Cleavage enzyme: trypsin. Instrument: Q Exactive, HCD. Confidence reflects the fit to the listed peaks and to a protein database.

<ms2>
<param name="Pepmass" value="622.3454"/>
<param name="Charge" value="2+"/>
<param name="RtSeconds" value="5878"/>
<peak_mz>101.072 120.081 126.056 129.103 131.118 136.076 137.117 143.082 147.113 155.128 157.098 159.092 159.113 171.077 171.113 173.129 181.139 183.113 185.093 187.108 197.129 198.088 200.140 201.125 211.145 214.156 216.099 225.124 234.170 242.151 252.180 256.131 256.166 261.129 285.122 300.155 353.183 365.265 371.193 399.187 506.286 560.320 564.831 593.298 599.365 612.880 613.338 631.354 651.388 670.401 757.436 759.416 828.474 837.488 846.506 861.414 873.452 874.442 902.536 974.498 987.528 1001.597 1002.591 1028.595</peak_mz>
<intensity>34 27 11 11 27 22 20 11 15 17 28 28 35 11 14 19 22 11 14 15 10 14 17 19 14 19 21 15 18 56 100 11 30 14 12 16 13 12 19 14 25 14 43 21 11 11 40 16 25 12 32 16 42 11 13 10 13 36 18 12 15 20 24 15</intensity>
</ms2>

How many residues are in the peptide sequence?
The peptide is 12 residues long.

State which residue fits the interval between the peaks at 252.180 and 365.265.
That is a gap of 113.085, so it matches leucine or isoleucine (L/I) (residue mass 113.084).

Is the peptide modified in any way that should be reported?
Yes, it has a heavy SILAC label on K12.

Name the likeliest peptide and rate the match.
QSSLASASFLPK[Label:13C(6)15N(2)] (confidence 99%)

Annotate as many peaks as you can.
| m/z | ion |
|---|---|
| 155.128 | y1 |
| 252.180 | y2 |
| 365.265 | y3 |
| 599.365 | y5 |
| 670.401 | y6 |
| 757.436 | y7 |
| 828.474 | y8 |
| 1028.595 | y10 |
| 216.099 | b2 |
| 137.117 | y1-H2O |
| 234.170 | y2-H2O |
| 506.286 | y10-NH3^2+ |
| 198.088 | b2-H2O |
| 285.122 | b3-H2O |
| 399.187 | b4-NH3 |
| 861.414 | b9-H2O |
| 974.498 | b10-H2O |
| 101.072 | a1 |
| 613.338 | p-H2O^2+ |
| 120.081 | Imm-F |